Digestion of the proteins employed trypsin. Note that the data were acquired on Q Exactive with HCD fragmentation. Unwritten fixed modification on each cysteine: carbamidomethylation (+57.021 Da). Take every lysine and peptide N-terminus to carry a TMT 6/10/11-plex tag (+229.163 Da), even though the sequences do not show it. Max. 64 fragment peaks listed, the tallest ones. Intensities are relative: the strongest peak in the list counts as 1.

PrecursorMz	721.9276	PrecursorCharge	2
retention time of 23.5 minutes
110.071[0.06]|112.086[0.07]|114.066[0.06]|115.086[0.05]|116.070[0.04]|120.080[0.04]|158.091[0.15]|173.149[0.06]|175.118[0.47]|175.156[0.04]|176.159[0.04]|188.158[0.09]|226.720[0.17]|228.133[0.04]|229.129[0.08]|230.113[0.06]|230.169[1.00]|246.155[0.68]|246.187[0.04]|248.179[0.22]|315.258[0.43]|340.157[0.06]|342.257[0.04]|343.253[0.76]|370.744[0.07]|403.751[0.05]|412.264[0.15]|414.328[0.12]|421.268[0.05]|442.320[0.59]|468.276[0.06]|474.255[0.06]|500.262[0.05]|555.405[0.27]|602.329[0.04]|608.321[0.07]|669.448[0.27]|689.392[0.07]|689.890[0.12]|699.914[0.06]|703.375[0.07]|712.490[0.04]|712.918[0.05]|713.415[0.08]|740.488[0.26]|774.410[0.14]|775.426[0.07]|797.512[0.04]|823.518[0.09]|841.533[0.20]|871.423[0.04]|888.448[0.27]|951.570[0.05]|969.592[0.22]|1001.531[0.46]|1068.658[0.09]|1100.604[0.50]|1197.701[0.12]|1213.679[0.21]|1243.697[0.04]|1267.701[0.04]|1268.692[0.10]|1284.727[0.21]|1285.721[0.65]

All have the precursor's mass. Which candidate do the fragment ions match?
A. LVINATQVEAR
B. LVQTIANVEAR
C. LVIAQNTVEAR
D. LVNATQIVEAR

Best fit: A
Matched b and y ions by option: 17 for A, 11 for B, 13 for C and 11 for D.

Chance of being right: 99%
Peak identities: 112.086 -> R-NH3 immonium, 158.091 -> y1-NH3, 175.118 -> y1, 228.133 -> IN internal, 229.129 -> y2-NH3, 230.113 -> TQ internal, 230.169 -> whole tag, 246.155 -> y2, 315.258 -> a1, 343.253 -> b1, 414.328 -> a2, 442.320 -> b2, 555.405 -> b3, 602.329 -> y5, 669.448 -> b4, 703.375 -> y6, 712.490 -> a5, 712.918 -> precursor-H2O++, 713.415 -> precursor-NH3++, 740.488 -> b5, 774.410 -> y7, 775.426 -> y7 iso1, 823.518 -> b6-H2O, 841.533 -> b6, 871.423 -> y8-NH3, 888.448 -> y8, 951.570 -> b7-H2O, 969.592 -> b7, 1001.531 -> y9, 1068.658 -> b8, 1100.604 -> y10, 1197.701 -> b9